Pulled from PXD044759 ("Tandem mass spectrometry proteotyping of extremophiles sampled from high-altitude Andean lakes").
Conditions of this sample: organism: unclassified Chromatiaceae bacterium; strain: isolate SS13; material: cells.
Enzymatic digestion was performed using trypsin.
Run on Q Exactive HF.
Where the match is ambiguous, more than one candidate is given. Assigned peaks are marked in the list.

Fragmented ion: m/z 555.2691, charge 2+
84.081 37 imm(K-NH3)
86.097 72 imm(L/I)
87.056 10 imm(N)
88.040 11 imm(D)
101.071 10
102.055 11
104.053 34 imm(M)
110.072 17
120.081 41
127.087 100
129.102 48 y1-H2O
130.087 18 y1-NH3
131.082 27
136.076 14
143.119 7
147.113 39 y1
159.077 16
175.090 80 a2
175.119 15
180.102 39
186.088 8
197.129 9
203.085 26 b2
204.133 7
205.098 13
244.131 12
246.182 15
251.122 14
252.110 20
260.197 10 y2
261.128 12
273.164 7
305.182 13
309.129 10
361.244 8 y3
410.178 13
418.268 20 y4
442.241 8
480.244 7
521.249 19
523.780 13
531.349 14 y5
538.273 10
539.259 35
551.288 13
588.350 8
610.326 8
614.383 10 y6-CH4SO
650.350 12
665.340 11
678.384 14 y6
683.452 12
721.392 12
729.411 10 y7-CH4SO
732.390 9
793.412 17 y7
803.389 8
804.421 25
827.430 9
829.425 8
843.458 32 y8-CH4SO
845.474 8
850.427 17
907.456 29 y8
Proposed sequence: AMNDM[+15.9949]LGTLK
Estimated confidence: 0.99
Modifications: oxidation on M5
Chemical formula: C45H80N12O16S2
Mass error: -1.8 ppm
Intensity explained: 43%
Precursor neutral mass: 1108.524 Da